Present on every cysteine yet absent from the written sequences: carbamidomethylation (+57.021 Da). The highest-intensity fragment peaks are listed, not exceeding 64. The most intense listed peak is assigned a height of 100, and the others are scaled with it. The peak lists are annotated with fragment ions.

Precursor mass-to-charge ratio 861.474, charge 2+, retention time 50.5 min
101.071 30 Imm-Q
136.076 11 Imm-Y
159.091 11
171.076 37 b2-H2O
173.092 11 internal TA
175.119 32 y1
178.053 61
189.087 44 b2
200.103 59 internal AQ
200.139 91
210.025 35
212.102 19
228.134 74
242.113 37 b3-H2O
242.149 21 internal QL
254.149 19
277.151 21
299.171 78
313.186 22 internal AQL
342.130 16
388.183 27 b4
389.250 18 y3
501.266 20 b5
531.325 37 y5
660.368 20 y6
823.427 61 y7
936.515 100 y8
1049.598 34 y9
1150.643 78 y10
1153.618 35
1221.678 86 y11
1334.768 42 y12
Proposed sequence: STAQLATILYEAATLR, 99%
Elemental formula: C76H128N20O25
Monoisotopic mass: 1720.9359 Da
Intensity explained: 64%
Observed mass: 1720.933 Da
Stretches of unproven order: S1-T2, A3-Q4, T14-L15

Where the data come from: The sample originates from Macrostomum lignano. Conditions of this sample: strain: DV1; material: adhesive footprints. Digest: trypsin. The instrument in this experiment was Q Exactive; ions were fragmented by HCD.